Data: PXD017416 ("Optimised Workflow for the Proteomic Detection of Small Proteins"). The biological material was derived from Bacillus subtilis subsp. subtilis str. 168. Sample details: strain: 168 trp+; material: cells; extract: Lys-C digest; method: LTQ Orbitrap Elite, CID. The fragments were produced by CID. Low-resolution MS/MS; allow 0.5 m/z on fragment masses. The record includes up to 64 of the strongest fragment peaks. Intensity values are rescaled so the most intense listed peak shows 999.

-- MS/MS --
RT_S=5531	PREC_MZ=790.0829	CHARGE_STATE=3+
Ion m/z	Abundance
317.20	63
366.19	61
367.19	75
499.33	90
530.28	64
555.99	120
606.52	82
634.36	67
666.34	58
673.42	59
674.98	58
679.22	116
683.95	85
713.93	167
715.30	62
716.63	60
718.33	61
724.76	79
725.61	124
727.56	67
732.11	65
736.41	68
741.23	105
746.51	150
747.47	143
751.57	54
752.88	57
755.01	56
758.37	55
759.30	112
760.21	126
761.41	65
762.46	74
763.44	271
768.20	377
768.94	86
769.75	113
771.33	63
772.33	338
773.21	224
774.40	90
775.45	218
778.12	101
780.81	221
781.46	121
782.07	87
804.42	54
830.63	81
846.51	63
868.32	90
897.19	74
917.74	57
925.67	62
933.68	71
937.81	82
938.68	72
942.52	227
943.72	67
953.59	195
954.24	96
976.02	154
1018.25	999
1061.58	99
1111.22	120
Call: HINRVVYDITSKPPATIEWE
Assignment confidence: very high, 99%
Calculated mass: 2367.2223 Da; Bonds covered: 10 of 19; Species: Bacillus subtilis; Neutral mass: 2367.227 Da
Marked peaks: 1018.25 is b18++; 942.52 is y8; 953.59 is b17++; 713.93 is b12++; 1111.22 is b19++; 555.99 is b9++; 679.22 is b18+++; 741.23 is b19+++; 499.33 is b8++; 606.52 is b10++; 762.46 is b13++; 897.19 is b16++; 846.51 is b15++